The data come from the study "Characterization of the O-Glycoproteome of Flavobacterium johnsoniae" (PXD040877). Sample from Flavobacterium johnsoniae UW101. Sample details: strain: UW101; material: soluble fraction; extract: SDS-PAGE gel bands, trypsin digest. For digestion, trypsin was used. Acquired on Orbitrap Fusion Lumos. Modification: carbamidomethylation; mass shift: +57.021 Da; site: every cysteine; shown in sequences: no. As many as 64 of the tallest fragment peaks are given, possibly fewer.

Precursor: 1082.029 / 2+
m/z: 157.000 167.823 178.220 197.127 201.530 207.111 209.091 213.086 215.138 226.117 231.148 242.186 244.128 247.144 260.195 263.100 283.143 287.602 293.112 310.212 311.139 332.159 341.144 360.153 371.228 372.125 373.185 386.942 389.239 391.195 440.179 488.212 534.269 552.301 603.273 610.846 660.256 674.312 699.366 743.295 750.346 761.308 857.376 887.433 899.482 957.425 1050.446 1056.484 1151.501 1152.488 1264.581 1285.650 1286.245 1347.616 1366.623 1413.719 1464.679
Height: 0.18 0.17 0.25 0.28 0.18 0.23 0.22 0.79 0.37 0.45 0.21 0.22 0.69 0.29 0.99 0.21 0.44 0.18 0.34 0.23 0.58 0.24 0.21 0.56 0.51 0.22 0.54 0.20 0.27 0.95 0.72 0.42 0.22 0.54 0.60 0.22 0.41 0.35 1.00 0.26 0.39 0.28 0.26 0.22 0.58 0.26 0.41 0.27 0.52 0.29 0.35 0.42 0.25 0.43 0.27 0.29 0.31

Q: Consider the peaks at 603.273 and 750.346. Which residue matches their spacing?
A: They sit 147.073 apart, and that matches phenylalanine (F) (residue mass 147.068).

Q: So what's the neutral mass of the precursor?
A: 2162.043 Da. Working: subtract the proton mass 1.00728 from the m/z, then multiply by 2.

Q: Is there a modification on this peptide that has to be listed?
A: No modifications to list.

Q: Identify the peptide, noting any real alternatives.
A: KDFPDFGAGDTITVFYEIK (very strong, 99%)

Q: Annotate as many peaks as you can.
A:
int(TI-H2O)	197.127
int(PD)	213.086
int(TI)	215.138
b2-H2O	226.117
y2-H2O	242.186
b2	244.128
int(VF)	247.144
y2	260.195
int(DF)	263.100
int(FY-CO)	283.143
int(YE)	293.112
int(FY)	311.139
int(DFP)	360.153
y3-H2O	371.228
b3-H2O	373.185
y3	389.239
b3	391.195
int(FYE)	440.179
int(PDFGA)	488.212
y4	552.301
b5	603.273
b13-H2O²⁺	674.312
y5	699.366
b6	750.346
y7	899.482
b10	1050.446
b11	1151.501
b12	1264.581
y11	1285.650
b13-H2O	1347.616
y13	1413.719
b14	1464.679

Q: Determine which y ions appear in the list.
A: y2, y3, y4, y5, y7, y11 and y13.

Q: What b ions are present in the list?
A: b2, b3, b5, b6, b10, b11, b12 and b14.

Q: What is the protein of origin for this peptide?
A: Large ribosomal subunit protein bL19 (rplS, A5FHV5), residues 16 to 34.

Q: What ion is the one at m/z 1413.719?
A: m/z 1413.719 is y13: the last 13 residues (GAGDTITVFYEIK), charge 1+.